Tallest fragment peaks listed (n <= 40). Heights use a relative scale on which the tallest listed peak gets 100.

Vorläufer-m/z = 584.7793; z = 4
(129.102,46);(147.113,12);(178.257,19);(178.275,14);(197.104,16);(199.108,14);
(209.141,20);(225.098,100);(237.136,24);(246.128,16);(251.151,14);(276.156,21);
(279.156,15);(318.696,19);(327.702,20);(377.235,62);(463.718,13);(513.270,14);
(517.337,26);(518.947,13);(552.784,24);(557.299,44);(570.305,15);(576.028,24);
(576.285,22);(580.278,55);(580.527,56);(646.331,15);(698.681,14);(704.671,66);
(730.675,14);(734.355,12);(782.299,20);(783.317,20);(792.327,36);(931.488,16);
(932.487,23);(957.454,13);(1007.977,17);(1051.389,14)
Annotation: y1+ at 147.113 | y2+ at 276.156 | y4+ at 517.337 | y5++ at 327.702 | y6++ at 377.235 | y10++ at 570.305 | y14+++ at 518.947 | y17++ at 957.454 | y18++ at 1007.977 | y19+++ at 704.671 | b2+ at 225.098 | b7+ at 782.299 | b15++ at 792.327 | b20+++ at 730.675 | y1-H2O+ at 129.102 | y5-H2O++ at 318.696 | b10-H2O+ at 1051.389 | b15-H2O++ at 783.317 | a2+ at 197.104 | parent-H2O++++ at 580.278 | parent-NH3++++ at 580.527 | int. PT at 199.108 | int. VH-CO at 209.141 | int. VH at 237.136 | int. HL at 251.151
What it could be:
1. HSPTEDDESAKAEADVHLKEK | 0.99
Precursor error: -2.0 ppm
Bonds covered: 10 of 20
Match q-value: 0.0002
Precursor neutral mass: 2335.088 Da

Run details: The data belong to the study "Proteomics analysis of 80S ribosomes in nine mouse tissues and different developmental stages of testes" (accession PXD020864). Source organism: Mus musculus. 80S monosomes isolated; proteins extracted in urea buffer, trypsin digested, desalted on tC18 Sep-Pak; nanoLC (Easy-nLC 1200, PepMap C18 trap and 25 cm analytical column) coupled to Orbitrap Fusion Lumos. The sample: material: brain; time: adult; extract: 80S ribosome (monosome) proteins. Protease for the digest: trypsin. The peptide ions were fragmented by HCD; the mass spectrometer was Orbitrap Fusion Lumos.